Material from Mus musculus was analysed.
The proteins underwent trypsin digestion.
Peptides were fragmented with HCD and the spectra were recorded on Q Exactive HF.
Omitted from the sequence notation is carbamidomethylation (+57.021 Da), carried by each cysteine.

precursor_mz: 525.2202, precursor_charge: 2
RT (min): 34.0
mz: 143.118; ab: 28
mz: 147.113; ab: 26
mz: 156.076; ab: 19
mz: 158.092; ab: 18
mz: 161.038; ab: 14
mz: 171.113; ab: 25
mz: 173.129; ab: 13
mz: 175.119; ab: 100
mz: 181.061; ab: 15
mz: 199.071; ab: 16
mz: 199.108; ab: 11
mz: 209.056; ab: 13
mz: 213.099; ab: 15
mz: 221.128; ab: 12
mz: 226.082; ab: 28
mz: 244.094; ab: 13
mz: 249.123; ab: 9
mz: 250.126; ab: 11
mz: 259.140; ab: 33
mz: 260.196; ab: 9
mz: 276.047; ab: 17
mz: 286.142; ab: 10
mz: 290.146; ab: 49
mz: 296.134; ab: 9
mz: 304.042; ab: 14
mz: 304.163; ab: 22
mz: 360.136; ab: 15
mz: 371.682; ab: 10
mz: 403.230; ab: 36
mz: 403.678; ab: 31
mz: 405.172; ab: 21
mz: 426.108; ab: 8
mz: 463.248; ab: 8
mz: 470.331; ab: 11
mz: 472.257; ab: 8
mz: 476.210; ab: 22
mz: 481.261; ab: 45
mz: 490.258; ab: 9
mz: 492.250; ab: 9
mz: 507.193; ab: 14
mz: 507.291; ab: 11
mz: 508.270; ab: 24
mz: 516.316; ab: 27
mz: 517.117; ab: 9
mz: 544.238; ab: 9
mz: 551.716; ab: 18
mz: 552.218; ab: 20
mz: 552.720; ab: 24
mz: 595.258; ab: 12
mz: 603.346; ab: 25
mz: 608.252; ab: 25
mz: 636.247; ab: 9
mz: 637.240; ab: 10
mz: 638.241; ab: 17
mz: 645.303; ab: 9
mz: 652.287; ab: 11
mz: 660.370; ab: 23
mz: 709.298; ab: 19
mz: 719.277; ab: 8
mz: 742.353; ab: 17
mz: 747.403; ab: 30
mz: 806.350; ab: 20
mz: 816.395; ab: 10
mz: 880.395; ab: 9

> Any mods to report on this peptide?
Yes (oxidation on M7).

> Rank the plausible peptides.
ENPTTFM(+15.99)GH - 99%

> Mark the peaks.
156.076 -> y1, 213.099 -> y2, 360.136 -> y3, 507.193 -> y4, 608.252 -> y5, 709.298 -> y6, 806.350 -> y7, 403.678 -> y7++, 244.094 -> b2, 296.134 -> y3-CH4SO, 645.303 -> y6-CH4SO, 742.353 -> y7-CH4SO, 371.682 -> y7-CH4SO++, 226.082 -> b2-H2O

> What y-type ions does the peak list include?
y1, y2, y3, y4, y5, y6 and y7.

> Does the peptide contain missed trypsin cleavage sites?
The peptide contains none.